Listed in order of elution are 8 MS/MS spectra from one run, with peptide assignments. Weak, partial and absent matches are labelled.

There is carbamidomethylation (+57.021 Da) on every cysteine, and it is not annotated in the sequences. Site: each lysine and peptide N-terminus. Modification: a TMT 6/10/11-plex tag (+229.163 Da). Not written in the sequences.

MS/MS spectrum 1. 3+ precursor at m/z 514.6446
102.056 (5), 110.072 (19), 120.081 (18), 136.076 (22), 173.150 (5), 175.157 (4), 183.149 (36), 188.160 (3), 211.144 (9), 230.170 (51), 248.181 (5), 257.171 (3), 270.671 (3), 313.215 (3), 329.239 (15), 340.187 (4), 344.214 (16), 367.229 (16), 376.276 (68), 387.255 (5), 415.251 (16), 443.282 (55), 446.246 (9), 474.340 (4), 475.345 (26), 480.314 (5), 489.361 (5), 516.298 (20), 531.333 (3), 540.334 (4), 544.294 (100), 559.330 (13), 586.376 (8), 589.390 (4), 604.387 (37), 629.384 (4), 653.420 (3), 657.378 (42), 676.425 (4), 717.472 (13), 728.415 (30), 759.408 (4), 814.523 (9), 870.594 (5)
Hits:
#1 VNPITGFAHK | very strong, 98%
Calculated mass: 1540.9131 Da | Precursor mass error: -0.8 ppm | Matched intensity: 32%
Peak assignments: immonium H = 110.072; immonium F = 120.081; whole tag = 230.170; y2++ = 257.171; b1+ = 329.239; y1+ = 376.276; b2+ = 443.282; b3+ = 540.334; b4+ = 653.420

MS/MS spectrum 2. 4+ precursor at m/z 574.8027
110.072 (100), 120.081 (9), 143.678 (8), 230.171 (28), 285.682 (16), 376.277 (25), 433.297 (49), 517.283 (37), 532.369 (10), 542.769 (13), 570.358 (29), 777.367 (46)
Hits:
#1 TADMEHLGIMGPMIHGK | strong, 90%
Calculated mass: 2295.1943 Da | Precursor mass error: -5.5 ppm | Matched intensity: 93%
Peak assignments: immonium H = 110.072; whole tag = 230.171; y3++ = 285.682; y1+ = 376.277; y2+ = 433.297; b3+ = 517.283; b8++ = 542.769; y3+ = 570.358; b5+ = 777.367

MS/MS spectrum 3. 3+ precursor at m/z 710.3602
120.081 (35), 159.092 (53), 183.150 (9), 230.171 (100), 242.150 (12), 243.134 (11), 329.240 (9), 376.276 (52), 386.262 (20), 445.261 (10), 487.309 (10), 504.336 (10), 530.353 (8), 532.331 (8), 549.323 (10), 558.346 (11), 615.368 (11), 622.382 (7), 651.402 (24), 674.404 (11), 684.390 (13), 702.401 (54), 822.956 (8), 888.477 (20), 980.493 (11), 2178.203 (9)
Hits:
#1 SQLGSWMSEQDFQK | very strong, 99%
Calculated mass: 2128.0665 Da | Precursor mass error: -3.6 ppm | Matched intensity: 81%
Peak assignments: immonium F = 120.081; immonium W = 159.092; whole tag = 230.171; QL internal = 242.150; y1+ = 376.276; b2+ = 445.261; y2-NH3+ = 487.309; y2+ = 504.336; a3+ = 530.353; b3+ = 558.346; b4+ = 615.368; y3+ = 651.402; a5+ = 674.404; b5-H2O+ = 684.390; b5+ = 702.401; b6+ = 888.477

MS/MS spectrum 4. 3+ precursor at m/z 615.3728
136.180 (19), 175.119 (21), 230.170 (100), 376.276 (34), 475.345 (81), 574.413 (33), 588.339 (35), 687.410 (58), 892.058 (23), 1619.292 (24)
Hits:
#1 VMQVVNADAIVVK | strong, 90%
Calculated mass: 1843.1007 Da | Precursor mass error: -2.2 ppm | Matched intensity: 80%
Peak assignments: whole tag = 230.170; y1+ = 376.276; y2+ = 475.345; y3+ = 574.413; b3+ = 588.339; b4+ = 687.410

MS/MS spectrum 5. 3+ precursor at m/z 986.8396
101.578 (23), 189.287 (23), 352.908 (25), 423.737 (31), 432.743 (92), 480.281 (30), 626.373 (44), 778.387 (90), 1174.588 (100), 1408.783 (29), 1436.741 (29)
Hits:
#1 VAPEHTIFASNTSSLPIADIASCTAR | weak, 60%
#2 anything else | weak, 40%
Peak assignments: b6-H2O++ = 423.737; b6++ = 432.743; b7-H2O++ = 480.281; b4+ = 626.373; y7+ = 778.387; y11+ = 1174.588

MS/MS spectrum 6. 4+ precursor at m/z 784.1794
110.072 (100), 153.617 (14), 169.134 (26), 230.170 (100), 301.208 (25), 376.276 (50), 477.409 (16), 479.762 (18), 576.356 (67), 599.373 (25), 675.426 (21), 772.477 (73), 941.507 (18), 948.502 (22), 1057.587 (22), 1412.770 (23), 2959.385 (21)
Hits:
#1 QLQGTNSVLLFHAEQELSHPVAEK | strong, 90%
Calculated mass: 3132.6973 Da | Precursor mass error: -2.8 ppm | Matched intensity: 71%
Peak assignments: immonium H = 110.072; whole tag = 230.170; y1+ = 376.276; y3+ = 576.356; b3+ = 599.373; y4+ = 675.426; y5+ = 772.477; b8+ = 1057.587

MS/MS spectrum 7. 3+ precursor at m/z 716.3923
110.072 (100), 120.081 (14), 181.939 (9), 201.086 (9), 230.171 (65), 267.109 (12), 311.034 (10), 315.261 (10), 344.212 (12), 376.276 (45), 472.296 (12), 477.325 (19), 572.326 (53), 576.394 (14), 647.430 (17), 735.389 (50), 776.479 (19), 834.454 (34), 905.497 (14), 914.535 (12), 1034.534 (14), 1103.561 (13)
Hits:
#1 NIDYVAESIHEAVTK | very strong, 99%
Calculated mass: 2146.1676 Da | Precursor mass error: -5.8 ppm | Matched intensity: 88%
Peak assignments: immonium H = 110.072; AE internal = 201.086; whole tag = 230.171; HE internal = 267.109; b1+ = 344.212; y1+ = 376.276; y2+ = 477.325; b3+ = 572.326; y3+ = 576.394; y4+ = 647.430; b4+ = 735.389; y5+ = 776.479; b5+ = 834.454; b6+ = 905.497; b7+ = 1034.534; b8-H2O+ = 1103.561

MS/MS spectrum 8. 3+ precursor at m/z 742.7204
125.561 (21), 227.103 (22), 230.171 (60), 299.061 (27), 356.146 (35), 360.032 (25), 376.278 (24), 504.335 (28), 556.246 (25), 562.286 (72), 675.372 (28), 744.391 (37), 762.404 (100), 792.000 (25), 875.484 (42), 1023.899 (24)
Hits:
#1 MSNLSLVPEEFMDQK | strong, 90%
Calculated mass: 2225.1478 Da | Precursor mass error: -3.8 ppm | Matched intensity: 75%
Peak assignments: PE internal = 227.103; whole tag = 230.171; PEE internal = 356.146; y1+ = 376.278; y2+ = 504.335; b3+ = 562.286; b4+ = 675.372; b5-H2O+ = 744.391; b5+ = 762.404; b6+ = 875.484

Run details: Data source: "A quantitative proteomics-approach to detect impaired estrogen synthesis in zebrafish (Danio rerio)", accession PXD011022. The sample was sourced from Danio rerio. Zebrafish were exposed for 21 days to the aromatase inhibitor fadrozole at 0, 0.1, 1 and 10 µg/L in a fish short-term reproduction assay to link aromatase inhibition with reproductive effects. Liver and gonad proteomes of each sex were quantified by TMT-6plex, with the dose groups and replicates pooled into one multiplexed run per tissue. Sample details: material: liver; time: 21 days exposure. Proteolysis: trypsin. The data come from Q Exactive.